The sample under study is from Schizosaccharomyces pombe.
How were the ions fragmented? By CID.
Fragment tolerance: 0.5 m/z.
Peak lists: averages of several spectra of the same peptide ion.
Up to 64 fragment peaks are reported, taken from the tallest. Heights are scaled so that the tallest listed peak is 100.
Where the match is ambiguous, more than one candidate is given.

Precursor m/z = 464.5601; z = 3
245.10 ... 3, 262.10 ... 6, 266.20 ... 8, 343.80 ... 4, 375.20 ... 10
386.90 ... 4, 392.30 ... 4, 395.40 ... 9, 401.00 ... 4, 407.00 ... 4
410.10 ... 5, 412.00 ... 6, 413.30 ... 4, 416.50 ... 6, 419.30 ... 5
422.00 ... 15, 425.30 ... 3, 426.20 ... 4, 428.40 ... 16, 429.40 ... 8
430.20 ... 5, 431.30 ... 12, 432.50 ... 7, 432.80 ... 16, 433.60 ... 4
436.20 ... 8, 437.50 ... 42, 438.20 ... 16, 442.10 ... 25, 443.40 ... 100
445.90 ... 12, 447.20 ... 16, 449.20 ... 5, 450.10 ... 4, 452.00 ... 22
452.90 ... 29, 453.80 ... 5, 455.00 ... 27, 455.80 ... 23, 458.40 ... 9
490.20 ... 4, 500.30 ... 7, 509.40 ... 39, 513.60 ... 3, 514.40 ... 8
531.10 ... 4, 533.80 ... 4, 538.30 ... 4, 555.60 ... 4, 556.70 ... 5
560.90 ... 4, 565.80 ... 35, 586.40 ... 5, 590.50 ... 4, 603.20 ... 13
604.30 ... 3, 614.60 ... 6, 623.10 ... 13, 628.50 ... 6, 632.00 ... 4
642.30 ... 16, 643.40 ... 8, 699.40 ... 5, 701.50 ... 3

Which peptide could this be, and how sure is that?
M[Oxidation]NIDLM[Oxidation]SISAHK
Probability correct: 0.99

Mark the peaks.
262.10 = b2; 266.20 = y2-H2O; 375.20 = b3; 395.40 = y7(2+); 442.10 = y4; 452.00 = y8(2+); 490.20 = b4; 509.40 = y9(2+); 565.80 = y10(2+); 603.20 = b5; 604.30 = b5 iso1; 623.10 = y11(2+) or b11(2+); 642.30 = y6; 643.40 = y6 iso1

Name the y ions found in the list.
y4, y6, y7, y8, y9 and y10.